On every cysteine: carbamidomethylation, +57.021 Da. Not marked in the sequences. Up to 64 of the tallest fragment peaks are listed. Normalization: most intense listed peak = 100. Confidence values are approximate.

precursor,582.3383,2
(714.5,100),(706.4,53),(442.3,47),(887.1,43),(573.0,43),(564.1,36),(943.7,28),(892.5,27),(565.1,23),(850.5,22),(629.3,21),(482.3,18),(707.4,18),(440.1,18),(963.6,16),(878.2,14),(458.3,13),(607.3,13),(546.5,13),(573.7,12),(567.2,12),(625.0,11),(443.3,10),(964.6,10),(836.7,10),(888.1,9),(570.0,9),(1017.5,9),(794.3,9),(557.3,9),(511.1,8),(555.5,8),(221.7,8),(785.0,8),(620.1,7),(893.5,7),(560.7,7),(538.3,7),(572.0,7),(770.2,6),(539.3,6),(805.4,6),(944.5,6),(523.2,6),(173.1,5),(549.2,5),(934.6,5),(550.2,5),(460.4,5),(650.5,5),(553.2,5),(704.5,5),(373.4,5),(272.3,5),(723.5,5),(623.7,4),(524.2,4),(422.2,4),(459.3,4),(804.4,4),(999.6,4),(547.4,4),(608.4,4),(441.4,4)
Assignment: SLASVVM[Oxidation]SILK
Estimated confidence: 99%
Formula: C51H94N12O16S
Matched intensity: 37%
Backbone bonds with an ion: 8 of 10
Protein match: Ribulose bisphosphate carboxylase/oxygenase activase, chloroplastic (KP509_28G001900, A0A8T2RAE8)
Protein's organism: Ceratopteris richardii
What each peak is: a2 at 173.1 | b3 at 272.3 | y3 at 373.4 | y4-H2O at 442.3 | b5 at 458.3 | b5 iso1 at 459.3 | y4 at 460.4 | y9++ at 482.3 | b6 at 557.3 | parent-H2O++ at 573.0 | y5 at 607.3 | y5 iso1 at 608.4 | y6 at 706.4 | y6 iso1 at 707.4 | y7 at 805.4 | y8 at 892.5 | y8 iso1 at 893.5 | y9 at 963.6 | y9 iso1 at 964.6 | b10-H2O at 999.6 | b10 at 1017.5

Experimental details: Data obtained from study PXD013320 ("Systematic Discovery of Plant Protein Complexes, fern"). Organism: Ceratopteris richardii. Proteolysis: trypsin. Source instrument: Orbitrap Fusion. Fragment m/z values are accurate only to about 0.5.